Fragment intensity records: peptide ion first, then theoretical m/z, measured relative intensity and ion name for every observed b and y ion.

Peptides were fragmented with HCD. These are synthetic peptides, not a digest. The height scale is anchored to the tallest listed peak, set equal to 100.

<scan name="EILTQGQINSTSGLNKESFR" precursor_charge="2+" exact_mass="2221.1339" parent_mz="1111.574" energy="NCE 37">
<mz_values>1866.930 1765.883 1637.824 1580.803 1452.744 1339.660 1225.617 1138.585 1037.537 950.505 893.484 780.400 666.357 538.262 457.266 409.219 356.218 322.187 243.134 175.119</mz_values>
<intensity_values>5.0 6.0 44.0 9.0 51.0 96.0 43.0 30.0 42.0 28.0 12.0 27.0 17.0 19.0 10.0 59.0 21.0 9.0 100.0 32.0</intensity_values>
<ann>"y17" "y16" "y15" "y14" "y13" "y12" "y11" "y10" "y9" "y8" "y7" "y6" "y5" "y4" "b4" "y3" "b3" "y2" "b2" "y1"</ann>
</scan>

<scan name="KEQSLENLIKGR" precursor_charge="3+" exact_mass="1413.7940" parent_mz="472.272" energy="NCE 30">
<mz_values>1055.573 1029.605 942.489 715.362 700.446 643.857 586.404 586.320 579.336 515.306 473.319 473.235 471.790 415.248 415.206 386.203 360.235 358.185 350.727 293.705 293.663 258.145 237.163 232.140 180.621 175.119</mz_values>
<intensity_values>1.0 11.0 12.0 19.0 24.0 45.0 18.0 21.0 28.0 27.0 97.0 12.0 10.0 9.0 3.0 6.0 100.0 3.0 24.0 11.0 1.0 5.0 12.0 35.0 3.0 10.0</intensity_values>
<ann>"b9" "y9" "b8" "b6" "y6" "y11^2+" "y5" "b5" "y10^2+" "y9^2+" "y4" "b4" "y8^2+" "y7^2+" "b7^2+" "b3" "y3" "b6^2+" "y6^2+" "y5^2+" "b5^2+" "b2" "y4^2+" "y2" "y3^2+" "y1"</ann>
</scan>

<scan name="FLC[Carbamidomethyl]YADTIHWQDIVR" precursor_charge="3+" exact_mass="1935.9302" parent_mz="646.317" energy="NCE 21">
<mz_values>953.495 895.438 838.896 816.436 758.881 677.349 641.831 630.357 477.251 421.190 387.271 261.160</mz_values>
<intensity_values>2.0 5.0 100.0 2.0 39.0 18.0 7.0 1.0 2.0 13.0 2.0 24.0</intensity_values>
<ann>"y7" "y14^2+" "y13^2+" "y6" "y12^2+" "y11^2+" "y10^2+" "y5" "y7^2+" "b3" "y3" "b2"</ann>
</scan>

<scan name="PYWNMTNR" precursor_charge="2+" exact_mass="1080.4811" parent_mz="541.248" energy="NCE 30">
<mz_values>984.436 821.372 635.293 561.246 521.250 447.203 390.210 289.162 261.123 175.119</mz_values>
<intensity_values>43.0 100.0 36.0 1.0 11.0 3.0 9.0 3.0 32.0 10.0</intensity_values>
<ann>"y7" "y6" "y5" "b4" "y4" "b3" "y3" "y2" "b2" "y1"</ann>
</scan>